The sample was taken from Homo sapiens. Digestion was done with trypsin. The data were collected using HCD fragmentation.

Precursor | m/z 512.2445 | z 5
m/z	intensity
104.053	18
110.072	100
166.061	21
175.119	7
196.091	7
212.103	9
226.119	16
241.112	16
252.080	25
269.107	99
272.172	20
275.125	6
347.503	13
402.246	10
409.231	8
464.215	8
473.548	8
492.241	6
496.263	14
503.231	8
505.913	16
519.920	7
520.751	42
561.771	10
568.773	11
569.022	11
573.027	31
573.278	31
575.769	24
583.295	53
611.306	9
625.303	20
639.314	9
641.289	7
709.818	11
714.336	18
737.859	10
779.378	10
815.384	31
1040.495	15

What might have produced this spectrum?
#1 MHPNYGHGHHIHVPQTMSSHPR [firm]

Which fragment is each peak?
imm H 110.072, b2 269.107, y5 583.295, y9^2 520.751, y7 815.384, y2 272.172, y6 714.336, imm M 104.053, a2 241.112, int. PQ 226.119, y9 1040.495, y4 496.263, y9^3 347.503, b12^2 709.818, y10-NH3^2 561.771, int. PN 212.103, y3 409.231, b12^3 473.548, y1 175.119, b11^2 641.289, int. HH 275.125

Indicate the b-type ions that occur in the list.
b2, b11 and b12.